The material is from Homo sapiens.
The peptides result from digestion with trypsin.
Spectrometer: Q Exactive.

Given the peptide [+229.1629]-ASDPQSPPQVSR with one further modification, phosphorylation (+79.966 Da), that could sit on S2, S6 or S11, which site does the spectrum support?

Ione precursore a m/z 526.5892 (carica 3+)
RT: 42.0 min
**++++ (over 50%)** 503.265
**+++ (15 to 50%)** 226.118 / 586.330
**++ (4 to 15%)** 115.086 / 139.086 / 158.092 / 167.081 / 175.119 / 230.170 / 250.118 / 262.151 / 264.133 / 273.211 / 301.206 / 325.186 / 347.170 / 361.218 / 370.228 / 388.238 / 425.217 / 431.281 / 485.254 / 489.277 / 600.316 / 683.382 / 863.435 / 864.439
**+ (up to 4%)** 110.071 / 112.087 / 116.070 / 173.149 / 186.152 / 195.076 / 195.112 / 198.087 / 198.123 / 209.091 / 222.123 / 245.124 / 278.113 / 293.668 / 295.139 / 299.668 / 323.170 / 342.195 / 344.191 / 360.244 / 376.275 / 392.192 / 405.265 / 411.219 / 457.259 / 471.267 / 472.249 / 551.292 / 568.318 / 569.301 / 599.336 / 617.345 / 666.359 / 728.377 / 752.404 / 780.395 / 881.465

A fit to b2 at 388.238, b3 at 503.265 and b4 at 600.316 is obtained with S6 and not with S2. y4 at 489.277, y5 at 586.330 and y6 at 683.382 can be matched with the modification on S6, but not with it on S11. The site is S6, that is, [+229.1629]-ASDPQS[+79.9663]PPQVSR.

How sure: firm, 99%
Annotated peaks: Imm-R-NH3 = 112.09 | y1-NH3 = 158.09 | y1 = 175.12 | int(PP) = 195.11 | int(PQ-CO) = 198.12 | int(PQ) = 226.12 | tag ion = 230.17 | y2-NH3 = 245.12 | y2 = 262.15 | a1 = 273.21 | y5 2+ = 293.67 | b1 = 301.21 | int(PPQ) = 323.17 | int(PQV) = 325.19 | y6 2+ = 342.20 | y3-NH3 = 344.19 | a2 = 360.24 | y3 = 361.22 | b2-H2O = 370.23 | b2 = 388.24 | y4-H2O = 471.27 | y4-NH3 = 472.25 | b3-H2O = 485.25 | y4 = 489.28 | b3 = 503.27 | y5-H2O = 568.32 | y5-NH3 = 569.30 | y5 = 586.33 | b4 = 600.32 | y6-NH3 = 666.36 | y6 = 683.38 | b5 = 728.38 | y7-H3PO4 = 752.40